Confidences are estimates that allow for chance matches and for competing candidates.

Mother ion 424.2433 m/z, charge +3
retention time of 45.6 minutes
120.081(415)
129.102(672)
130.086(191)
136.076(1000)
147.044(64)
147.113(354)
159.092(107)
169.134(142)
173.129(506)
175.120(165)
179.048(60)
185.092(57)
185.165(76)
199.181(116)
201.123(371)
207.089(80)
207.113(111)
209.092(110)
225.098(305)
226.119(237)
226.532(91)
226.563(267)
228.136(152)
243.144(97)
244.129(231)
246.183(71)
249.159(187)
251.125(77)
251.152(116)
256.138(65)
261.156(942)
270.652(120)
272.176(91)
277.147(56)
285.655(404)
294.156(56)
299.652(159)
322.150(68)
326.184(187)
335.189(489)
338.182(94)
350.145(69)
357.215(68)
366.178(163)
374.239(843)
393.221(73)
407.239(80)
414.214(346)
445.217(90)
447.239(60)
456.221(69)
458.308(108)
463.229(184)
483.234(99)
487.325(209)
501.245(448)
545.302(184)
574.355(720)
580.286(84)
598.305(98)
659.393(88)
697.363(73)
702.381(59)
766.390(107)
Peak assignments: 129.102: y1-H2O | 130.086: y1-NH3 | 136.076: imm. Y | 147.113: y1 | 173.129: internal-SI-CO | 185.092: internal-SP | 201.123: internal-SI | 207.089: internal-HS-H2O | 225.098: internal-HS | 228.136: internal-IN | 243.144: y2-H2O | 244.129: y2-NH3 | 249.159: a2 | 251.125: b4++ | 251.152: internal-IH | 261.156: y2 | 299.652: b5++ | 322.150: internal-HSP | 338.182: internal-IHS | 357.215: y3-NH3 | 374.239: y3 | 414.214: b3 | 483.234: b4-H2O | 487.325: y4 | 501.245: b4 | 574.355: y5 | 580.286: b5-H2O | 598.305: b5 | 697.363: b6 | 766.390: b7-H2O
Potential peptides: {"YIHSPVSIINK": "99%"}
Mods: none
Molecular formula: C59H95N15O16
Explained intensity: 65%
Cleavages seen: 8 of 10
Organism: Fervidobacterium changbaicum

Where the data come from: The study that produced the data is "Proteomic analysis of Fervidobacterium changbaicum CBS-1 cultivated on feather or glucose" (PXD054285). The sample is from Fervidobacterium changbaicum. Sample conditions: strain: CBS-1; genome: CP026721. The proteins had been digested by trypsin. The mass spectrometer used for acquisition was Orbitrap Exploris 480.